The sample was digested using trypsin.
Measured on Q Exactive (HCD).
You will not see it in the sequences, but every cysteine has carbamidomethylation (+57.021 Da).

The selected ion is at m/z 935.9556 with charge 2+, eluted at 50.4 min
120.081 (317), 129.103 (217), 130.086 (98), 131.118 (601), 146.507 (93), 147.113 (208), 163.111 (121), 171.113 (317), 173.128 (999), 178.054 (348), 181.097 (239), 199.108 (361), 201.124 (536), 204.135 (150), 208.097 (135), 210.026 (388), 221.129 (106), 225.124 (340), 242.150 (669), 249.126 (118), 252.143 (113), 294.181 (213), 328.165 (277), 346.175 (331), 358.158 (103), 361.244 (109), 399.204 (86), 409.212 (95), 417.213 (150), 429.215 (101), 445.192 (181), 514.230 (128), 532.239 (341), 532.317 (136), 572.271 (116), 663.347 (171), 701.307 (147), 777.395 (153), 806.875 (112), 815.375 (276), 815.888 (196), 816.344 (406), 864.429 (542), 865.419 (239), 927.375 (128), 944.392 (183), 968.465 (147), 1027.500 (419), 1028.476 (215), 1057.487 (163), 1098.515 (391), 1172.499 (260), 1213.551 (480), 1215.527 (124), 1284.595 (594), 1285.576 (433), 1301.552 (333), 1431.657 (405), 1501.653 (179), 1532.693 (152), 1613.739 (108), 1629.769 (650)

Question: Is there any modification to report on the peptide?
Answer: No modifications to list.

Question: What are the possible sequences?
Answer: {"IQPTFADAYSNMGNTLK": "99%"}

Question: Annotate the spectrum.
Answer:
120.081: immonium F
129.103: y1-H2O
130.086: y1-NH3
147.113: y1
225.124: b2-NH3
242.150: b2
328.165: int PTF-H2O
346.175: int PTF
361.244: y3
417.213: int PTFA
532.239: int PTFAD
532.317: y5
663.347: y6
777.395: y7
806.875: y15-NH3^2
815.375: y15^2
864.429: y8
1027.500: y9
1098.515: y10
1213.551: y11
1284.595: y12
1431.657: y13
1532.693: y14
1629.769: y15